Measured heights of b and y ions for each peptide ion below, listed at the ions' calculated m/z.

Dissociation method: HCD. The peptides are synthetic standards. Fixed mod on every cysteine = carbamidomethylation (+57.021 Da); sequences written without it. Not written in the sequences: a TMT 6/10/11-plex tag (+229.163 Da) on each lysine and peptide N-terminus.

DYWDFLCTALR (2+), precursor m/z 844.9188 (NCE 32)
* 175.119(51%) (y1)
* 288.203(4%) (y2)
* 345.197(65%) (b1)
* 359.240(7%) (y3)
* 460.288(8%) (y4)
* 508.260(31%) (b2)
* 620.318(12%) (y5)
* 694.340(14%) (b3)
* 733.403(8%) (y6)
* 809.367(100%) (b4)
* 880.471(90%) (y7)
* 956.435(26%) (b5)
* 995.498(17%) (y8)
* 1069.519(21%) (b6)
* 1181.577(16%) (y9)
* 1229.550(6%) (b7)
* 1330.598(3%) (b8)
* 1344.641(20%) (y10)
* 1401.635(6%) (b9)

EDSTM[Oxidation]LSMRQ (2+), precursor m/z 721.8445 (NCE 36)
* 147.076(18%) (y1)
* 303.178(9%) (y2)
* 359.213(35%) (b1)
* 434.218(5%) (y3)
* 474.240(100%) (b2)
* 521.250(8%) (y4)
* 561.272(17%) (b3)
* 634.334(22%) (y5)
* 648.810(13%) (b9++)
* 662.319(35%) (b4)
* 781.370(2%) (y6)
* 809.355(9%) (b5)
* 922.439(4%) (b6)
* 969.449(9%) (y8)
* 1009.471(3%) (b7)
* 1084.476(3%) (y9)
* 1140.511(2%) (b8)

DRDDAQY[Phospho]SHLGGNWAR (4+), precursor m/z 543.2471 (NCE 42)
* 175.119(74%) (y1)
* 246.156(13%) (y2)
* 251.153(13%) (b2++)
* 308.666(28%) (b3++)
* 345.197(13%) (b1)
* 366.180(72%) (b4++)
* 401.698(9%) (b5++)
* 432.235(11%) (y3)
* 456.866(3%) (y11+++)
* 465.728(60%) (b6++)
* 466.528(5%) (b9+++)
* 546.278(7%) (y4)
* 587.242(29%) (b7++)
* 603.300(15%) (y5)
* 630.758(20%) (b8++)
* 660.321(100%) (y6)
* 731.352(6%) (b4)
* 773.405(36%) (y7)